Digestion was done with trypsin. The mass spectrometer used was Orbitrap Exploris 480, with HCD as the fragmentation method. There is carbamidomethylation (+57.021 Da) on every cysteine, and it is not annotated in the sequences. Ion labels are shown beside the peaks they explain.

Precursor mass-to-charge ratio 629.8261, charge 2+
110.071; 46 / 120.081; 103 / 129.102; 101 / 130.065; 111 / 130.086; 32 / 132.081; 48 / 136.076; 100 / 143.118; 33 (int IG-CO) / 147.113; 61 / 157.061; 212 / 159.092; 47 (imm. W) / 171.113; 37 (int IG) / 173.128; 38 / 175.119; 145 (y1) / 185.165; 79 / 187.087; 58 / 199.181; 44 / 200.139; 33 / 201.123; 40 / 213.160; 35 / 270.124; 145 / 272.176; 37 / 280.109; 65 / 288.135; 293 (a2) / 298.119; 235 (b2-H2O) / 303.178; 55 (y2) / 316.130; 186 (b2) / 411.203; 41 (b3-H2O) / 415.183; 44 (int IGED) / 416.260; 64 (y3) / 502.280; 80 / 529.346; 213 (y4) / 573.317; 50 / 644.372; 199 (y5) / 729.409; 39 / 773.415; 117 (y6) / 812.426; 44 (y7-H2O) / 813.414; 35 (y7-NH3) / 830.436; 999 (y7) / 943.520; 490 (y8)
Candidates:
#1 EWIGEDLLQR (0.99)
Modified residues: none | Molecular formula: C56H87N15O18 | Calculated monoisotopic mass: 1257.6354 Da | Intensity explained: 68% | Backbone bonds with an ion: 8 of 9 | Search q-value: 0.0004 | Neutral mass: 1257.638 Da